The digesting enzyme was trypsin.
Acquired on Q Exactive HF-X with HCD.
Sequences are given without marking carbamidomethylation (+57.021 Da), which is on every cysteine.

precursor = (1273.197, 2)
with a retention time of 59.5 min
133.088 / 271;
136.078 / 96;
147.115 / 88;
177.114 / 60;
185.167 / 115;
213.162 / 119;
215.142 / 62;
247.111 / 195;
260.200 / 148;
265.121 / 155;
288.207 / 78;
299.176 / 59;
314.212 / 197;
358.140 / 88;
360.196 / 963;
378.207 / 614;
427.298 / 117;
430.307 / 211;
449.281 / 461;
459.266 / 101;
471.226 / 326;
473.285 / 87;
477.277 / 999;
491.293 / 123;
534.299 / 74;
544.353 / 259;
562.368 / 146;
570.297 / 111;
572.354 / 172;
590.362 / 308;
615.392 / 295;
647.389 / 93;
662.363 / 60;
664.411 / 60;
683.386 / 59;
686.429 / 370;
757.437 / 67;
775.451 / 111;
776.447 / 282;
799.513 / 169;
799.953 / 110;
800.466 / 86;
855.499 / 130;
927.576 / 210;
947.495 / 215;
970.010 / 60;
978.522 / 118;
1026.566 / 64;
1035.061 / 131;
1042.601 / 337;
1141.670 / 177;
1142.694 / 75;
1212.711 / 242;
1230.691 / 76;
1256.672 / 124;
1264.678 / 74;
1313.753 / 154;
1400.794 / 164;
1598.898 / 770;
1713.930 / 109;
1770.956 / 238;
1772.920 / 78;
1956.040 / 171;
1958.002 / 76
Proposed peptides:
* YTLVIGQGDPTSTAVDQLAANGIIK | 99%
Mods: none
Chemical formula: C112H185N29O38
Theoretical neutral mass: 2544.3435 Da
Share of listed intensity explained: 81%
Bond coverage: 21 of 24
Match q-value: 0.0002
Observed mass: 2544.379 Da
Order not shown by the fragments: Y1-T2, P10-T11, G22-I23
Fragment assignments:
imm. Y: 136.078
y1: 147.115
LV-CO internal: 185.167
LV internal: 213.162
TL internal: 215.142
b2-H2O: 247.111
y2: 260.200
b2: 265.121
IGQ internal: 299.176
TLV internal: 314.212
GQGD internal: 358.140
b3-H2O: 360.196
b3: 378.207
TLVI internal: 427.298
y4: 430.307
a4: 449.281
b4-H2O: 459.266
b4: 477.277
y5: 544.353
a5: 562.368
b5-H2O: 572.354
b5: 590.362
y6: 615.392
b6: 647.389
y7: 686.429
b7-H2O: 757.437
b7: 775.451
y8: 799.513
y16++: 799.953
y9: 927.576
b9: 947.495
y20-NH3++: 970.010
y20++: 978.522
y21++: 1035.061
y10: 1042.601
y11: 1141.670
y12: 1212.711
precursor-NH3++: 1264.678
y13: 1313.753
y14: 1400.794
y16: 1598.898
y17: 1713.930
y18: 1770.956
y20: 1956.040